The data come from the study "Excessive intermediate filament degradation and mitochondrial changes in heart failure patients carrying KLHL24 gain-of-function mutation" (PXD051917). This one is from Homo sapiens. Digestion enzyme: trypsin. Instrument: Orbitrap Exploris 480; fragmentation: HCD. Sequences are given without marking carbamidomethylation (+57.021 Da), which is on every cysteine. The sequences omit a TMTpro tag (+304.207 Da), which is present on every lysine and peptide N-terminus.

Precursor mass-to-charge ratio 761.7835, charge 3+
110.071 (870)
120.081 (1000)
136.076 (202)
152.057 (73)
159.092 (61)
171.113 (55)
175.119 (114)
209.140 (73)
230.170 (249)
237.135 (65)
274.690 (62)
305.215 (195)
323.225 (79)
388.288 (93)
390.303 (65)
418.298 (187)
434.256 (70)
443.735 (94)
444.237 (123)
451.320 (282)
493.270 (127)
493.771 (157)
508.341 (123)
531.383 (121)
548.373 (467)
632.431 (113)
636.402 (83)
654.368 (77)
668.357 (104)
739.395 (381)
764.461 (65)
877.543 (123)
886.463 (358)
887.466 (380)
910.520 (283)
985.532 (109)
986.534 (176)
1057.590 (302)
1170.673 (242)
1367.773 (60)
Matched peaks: [(451.320, "y1"), (508.341, "y2"), (636.402, "y3"), (764.461, "y4"), (877.543, "y5"), (418.298, "b1"), (531.383, "b2"), (632.431, "b3"), (910.520, "b5"), (1057.590, "b6"), (1170.673, "b7"), (654.368, "b8++"), (390.303, "a1"), (209.140, "internal HV-CO"), (237.135, "internal HV"), (110.071, "Imm-H"), (120.081, "Imm-F"), (136.076, "Imm-Y"), (305.215, "tag ion")]
Matches:
* ILTYDFIHVIQQGK | firm
Modifications: only the fixed ones | Theoretical neutral mass: 2282.3284 Da | Error: +0.1 ppm | Bonds covered: 12 of 13 | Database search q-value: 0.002 | Protein match: Phosphatidylinositol 4,5-bisphosphate 3-kinase catalytic subunit beta isoform (PIK3CB, P42338) | Organism: Homo sapiens